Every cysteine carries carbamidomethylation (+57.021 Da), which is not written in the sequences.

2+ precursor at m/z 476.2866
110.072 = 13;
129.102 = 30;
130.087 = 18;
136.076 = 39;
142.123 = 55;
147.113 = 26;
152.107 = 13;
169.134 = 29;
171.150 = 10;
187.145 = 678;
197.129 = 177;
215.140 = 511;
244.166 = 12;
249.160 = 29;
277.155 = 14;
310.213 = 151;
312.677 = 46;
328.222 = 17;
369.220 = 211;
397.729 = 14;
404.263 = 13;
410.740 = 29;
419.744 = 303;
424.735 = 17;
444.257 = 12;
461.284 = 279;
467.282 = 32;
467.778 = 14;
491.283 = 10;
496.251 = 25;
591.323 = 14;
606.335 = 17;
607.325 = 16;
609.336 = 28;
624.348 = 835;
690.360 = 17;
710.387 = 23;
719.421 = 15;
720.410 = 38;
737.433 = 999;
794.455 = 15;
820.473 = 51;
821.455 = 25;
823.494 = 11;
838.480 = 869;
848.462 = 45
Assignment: ITLYGRTK
Probability correct: 99%
PTMs: none; Elemental formula: C43H74N12O12; Precursor mass error: +3.9 ppm; Cleavages seen: 6 of 7; Organism: Homo sapiens; Observed mass: 950.559 Da
Peak assignments:
110.072 = 13 [none];
129.102 = 30 [y1-18];
130.087 = 18 [y1-17];
136.076 = 39 [immonium Y];
142.123 = 55 [none];
147.113 = 26 [y1];
152.107 = 13 [none];
169.134 = 29 [none];
171.150 = 10 [none];
187.145 = 678 [a2];
197.129 = 177 [b2-18];
215.140 = 511 [b2];
244.166 = 12 [none];
249.160 = 29 [int. LY-28];
277.155 = 14 [int. LY];
310.213 = 151 [b3-18];
312.677 = 46 [y5^2];
328.222 = 17 [b3];
369.220 = 211 [y6^2];
397.729 = 14 [none];
404.263 = 13 [y3];
410.740 = 29 [y7-18^2];
419.744 = 303 [y7^2];
424.735 = 17 [none];
444.257 = 12 [y4-17];
461.284 = 279 [y4];
467.282 = 32 [p-18^2];
467.778 = 14 [p-17^2];
491.283 = 10 [b4];
496.251 = 25 [none];
591.323 = 14 [none];
606.335 = 17 [y5-18];
607.325 = 16 [y5-17];
609.336 = 28 [none];
624.348 = 835 [y5];
690.360 = 17 [none];
710.387 = 23 [none];
719.421 = 15 [y6-18];
720.410 = 38 [y6-17];
737.433 = 999 [y6];
794.455 = 15 [none];
820.473 = 51 [y7-18];
821.455 = 25 [y7-17];
823.494 = 11 [none];
838.480 = 869 [y7];
848.462 = 45 [none]

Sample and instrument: Organism of origin: Homo sapiens. Digestion protease: trypsin. Fragmentation technique: HCD.